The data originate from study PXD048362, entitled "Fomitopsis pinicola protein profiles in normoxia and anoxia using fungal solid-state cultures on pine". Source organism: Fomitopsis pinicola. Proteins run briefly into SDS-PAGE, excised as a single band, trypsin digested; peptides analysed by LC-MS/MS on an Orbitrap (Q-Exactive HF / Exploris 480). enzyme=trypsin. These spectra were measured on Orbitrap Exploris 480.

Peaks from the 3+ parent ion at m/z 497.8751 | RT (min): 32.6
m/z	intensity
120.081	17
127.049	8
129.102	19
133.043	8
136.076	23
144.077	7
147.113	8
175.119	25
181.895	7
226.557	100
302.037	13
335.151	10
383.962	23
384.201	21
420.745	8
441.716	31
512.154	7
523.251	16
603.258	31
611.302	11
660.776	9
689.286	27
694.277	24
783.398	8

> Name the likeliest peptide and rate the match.
NGDC(+57.02)YDRYLC(+57.02)R
Estimated probability: 0.99

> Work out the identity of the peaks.
y6++ = 441.716, y8++ = 603.258, y10++ = 689.286, y1 = 175.119, imm(Y) = 136.076, y5++ = 384.201, y7++ = 523.251, y4 = 611.302, y2 = 335.151, y9++ = 660.776, imm(C(cam)) = 133.043, a2 = 144.077

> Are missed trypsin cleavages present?
1 skipped, after R7.

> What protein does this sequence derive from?
Ndufs2, NADH:ubiquinone oxidoreductase 49 kd subunit (DAEQUDRAFT_743513, A0A165T4E4, Daedalea quercina), residues 332 to 342 (other genes whose proteins hold it: 1).

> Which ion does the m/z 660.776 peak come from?
The signal at m/z 660.776 corresponds to y9++, namely the last 9 residues (DCYDRYLCR), charge 2+.

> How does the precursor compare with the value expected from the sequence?
The deviation from the calculated m/z of 497.8750 is +0.3 ppm.